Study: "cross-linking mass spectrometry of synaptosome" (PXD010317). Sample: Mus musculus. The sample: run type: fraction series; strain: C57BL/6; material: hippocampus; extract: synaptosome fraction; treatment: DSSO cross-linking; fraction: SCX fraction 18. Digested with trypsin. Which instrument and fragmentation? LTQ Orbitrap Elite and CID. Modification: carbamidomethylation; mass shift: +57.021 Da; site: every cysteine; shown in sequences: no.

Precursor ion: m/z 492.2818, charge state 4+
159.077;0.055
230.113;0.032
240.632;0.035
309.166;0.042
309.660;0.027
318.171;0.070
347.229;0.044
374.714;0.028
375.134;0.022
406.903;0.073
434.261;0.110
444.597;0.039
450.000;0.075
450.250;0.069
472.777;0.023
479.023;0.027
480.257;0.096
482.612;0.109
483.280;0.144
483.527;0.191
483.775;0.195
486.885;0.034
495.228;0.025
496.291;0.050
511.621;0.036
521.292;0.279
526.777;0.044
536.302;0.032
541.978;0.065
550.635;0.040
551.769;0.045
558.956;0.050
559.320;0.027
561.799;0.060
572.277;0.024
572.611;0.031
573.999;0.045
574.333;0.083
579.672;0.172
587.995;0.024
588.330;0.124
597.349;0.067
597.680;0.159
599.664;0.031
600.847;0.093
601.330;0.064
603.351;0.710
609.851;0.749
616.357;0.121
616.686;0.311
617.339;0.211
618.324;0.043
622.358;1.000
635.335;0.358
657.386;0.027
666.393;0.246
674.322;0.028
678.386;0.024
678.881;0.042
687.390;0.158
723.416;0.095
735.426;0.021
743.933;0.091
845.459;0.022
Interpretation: TGAIHIGDRILAINSSSLK [high, 99%]
Mods: none
Formula: C85H148N26O27
Calculated monoisotopic mass: 1965.1007 Da
Precursor error: -1.3 ppm
Intensity explained: 68%
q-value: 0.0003
From protein: Glutamate receptor-interacting protein 1 (Grip1, Q925T6)
Location: 710-728
Protein's organism: Mus musculus
Measured neutral mass: 1965.098 Da
Order taken from the database: G7-L11, S17-K19
Peaks accounted for: y3+ 347.229; y4+ 434.261; y5+ 521.292; y6+ 635.335; y6++ 318.171; y7++ 374.714; y13++ 687.390; y14++ 743.933; y14+++ 496.291; y15+++ 541.978; y16+++ 579.672; y17+++ 603.351; y18+++ 622.358; b2+ 159.077; b3+ 230.113; b5+ 480.257; b5++ 240.632; b11++ 574.333; b12++ 609.851; b12+++ 406.903; b13++ 666.393; b13+++ 444.597; b14++ 723.416; b14+++ 482.612; b15+++ 511.621; y6-H2O++ 309.166; y6-NH3++ 309.660; y13-H2O++ 678.386; y13-NH3++ 678.881; y14-NH3++ 735.426; b12-H2O++ 600.847; b13-H2O++ 657.386